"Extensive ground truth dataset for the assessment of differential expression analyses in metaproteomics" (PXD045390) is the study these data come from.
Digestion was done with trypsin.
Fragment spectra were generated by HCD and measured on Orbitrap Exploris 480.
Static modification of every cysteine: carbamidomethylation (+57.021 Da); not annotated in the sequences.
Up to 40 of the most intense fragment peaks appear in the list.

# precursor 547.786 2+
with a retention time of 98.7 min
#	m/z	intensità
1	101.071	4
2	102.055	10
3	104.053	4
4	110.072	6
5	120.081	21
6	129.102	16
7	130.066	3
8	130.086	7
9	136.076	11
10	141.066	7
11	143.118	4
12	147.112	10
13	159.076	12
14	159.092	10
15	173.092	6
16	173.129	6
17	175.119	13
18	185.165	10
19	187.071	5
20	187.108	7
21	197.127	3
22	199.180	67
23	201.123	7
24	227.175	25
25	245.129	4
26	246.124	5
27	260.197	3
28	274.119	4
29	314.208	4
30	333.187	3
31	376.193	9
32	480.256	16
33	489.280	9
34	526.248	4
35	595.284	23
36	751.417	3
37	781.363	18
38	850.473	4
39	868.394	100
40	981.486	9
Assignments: 120.081 = immonium F | 141.066 = int AS-H2O | 159.076 = int AS | 159.092 = immonium W | 173.129 = int LS-CO | 175.119 = y1 | 199.180 = a2 | 201.123 = int LS | 227.175 = b2 | 246.124 = int SW-CO | 274.119 = int SW | 314.208 = b3 | 333.187 = y3 | 480.256 = y4 | 595.284 = y5 | 781.363 = y6 | 868.394 = y7 | 981.486 = y8
Rank 1: LLSWDFASR (0.99)
PTMs: none | Theoretical neutral mass: 1093.5556 Da | Share of listed intensity explained: 71% | Neutral mass: 1093.557 Da | Order not shown by the fragments: A7-S8